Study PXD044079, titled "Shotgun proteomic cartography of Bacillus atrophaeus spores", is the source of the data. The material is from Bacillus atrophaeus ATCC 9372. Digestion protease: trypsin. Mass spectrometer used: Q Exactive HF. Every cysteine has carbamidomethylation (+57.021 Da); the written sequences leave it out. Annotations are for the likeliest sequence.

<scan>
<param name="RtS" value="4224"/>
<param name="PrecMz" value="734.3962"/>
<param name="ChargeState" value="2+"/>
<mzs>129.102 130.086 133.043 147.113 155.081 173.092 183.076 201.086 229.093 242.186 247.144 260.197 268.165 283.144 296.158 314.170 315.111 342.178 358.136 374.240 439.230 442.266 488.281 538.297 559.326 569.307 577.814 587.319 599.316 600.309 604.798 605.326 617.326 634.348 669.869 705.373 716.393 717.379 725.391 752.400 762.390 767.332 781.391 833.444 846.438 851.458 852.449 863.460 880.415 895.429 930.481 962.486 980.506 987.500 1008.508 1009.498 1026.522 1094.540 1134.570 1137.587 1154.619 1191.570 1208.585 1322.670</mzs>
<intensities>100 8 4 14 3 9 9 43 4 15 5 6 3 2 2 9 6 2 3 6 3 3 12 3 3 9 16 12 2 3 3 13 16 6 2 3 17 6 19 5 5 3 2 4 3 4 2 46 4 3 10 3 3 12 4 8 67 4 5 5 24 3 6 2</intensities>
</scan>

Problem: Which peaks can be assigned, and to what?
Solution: 147.113 [y1+ +K] | 260.197 [y2+ +I] | 374.240 [y3+ +N] | 488.281 [y4+ +N] | 617.326 [y5+ +E] | 716.393 [y6+ +V] | 863.460 [y7+ +F] | 1026.522 [y8+ +Y] | 1154.619 [y9+ +K] | 577.814 [y9++] | 634.348 [y10++ +I] | 669.869 [y11++ +A] | 201.086 [b2+ +EA] | 314.170 [b3+ +I] | 442.266 [b4+ +K] | 605.326 [b5+ +Y] | 752.400 [b6+ +F] | 851.458 [b7+ +V] | 980.506 [b8+ +E] | 1094.540 [b9+ +N] | 1208.585 [b10+ +N] | 604.798 [b10++] | 129.102 [y1-H2O+] | 130.086 [y1-NH3+] | 242.186 [y2-H2O+] | 599.316 [y5-H2O+] | 846.438 [y7-NH3+] | 1008.508 [y8-H2O+] | 1009.498 [y8-NH3+] | 1137.587 [y9-NH3+] | 569.307 [y9-NH3++] | 183.076 [b2-H2O+] | 296.158 [b3-H2O+] | 587.319 [b5-H2O+] | 833.444 [b7-H2O+] | 962.486 [b8-H2O+] | 1191.570 [b10-NH3+] | 173.092 [a2+] | 725.391 [precursor-H2O++] | 229.093 [internal-NN] | 247.144 [internal-FV] | 342.178 [internal-NNI] | 358.136 [internal-ENN] | 439.230 [internal-KYF] | 538.297 [internal-KYFV]

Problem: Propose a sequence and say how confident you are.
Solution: EAIKYFVENNIK, probability 99%
Probably mixed in: ATCFGPAGATGVMAR (2+, m/z 733.85): 705.373 [y7+] | 762.390 [y8+] | 930.481 [y10+] | 987.500 [y11+] | 1134.570 [y12+]